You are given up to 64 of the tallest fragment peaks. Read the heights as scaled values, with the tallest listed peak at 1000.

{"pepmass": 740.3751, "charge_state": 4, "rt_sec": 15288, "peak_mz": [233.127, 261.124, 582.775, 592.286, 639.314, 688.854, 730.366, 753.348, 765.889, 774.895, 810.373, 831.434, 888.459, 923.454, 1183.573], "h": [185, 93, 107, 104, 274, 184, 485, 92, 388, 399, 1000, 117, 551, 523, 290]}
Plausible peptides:
* C[Pyro-carbamidomethyl]RELVEHSIGLVTALNPYIGYENATR - 0.30
* none of these - 0.70
Explained peaks: 233.127 = int(PY-CO); 261.124 = int(PY); 582.775 = b10++; 592.286 = y10++; 639.314 = b11++; 688.854 = b12++; 730.366 = b13-H2O++; 753.348 = y6; 765.889 = b14-H2O++; 774.895 = b14++; 810.373 = y7; 831.434 = b15++; 888.459 = b16++; 923.454 = y8; 1183.573 = y10

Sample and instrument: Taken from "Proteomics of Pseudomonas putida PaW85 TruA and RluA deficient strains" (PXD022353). The sample derives from Pseudomonas putida KT2440. Sample details: strain: PaW85 (KT2440 isogenic); material: whole cells; genotype: truA deletion; medium: M9 glucose + casamino acids; time: mid-log phase. Protease used: trypsin. Instrument | LTQ Orbitrap XL.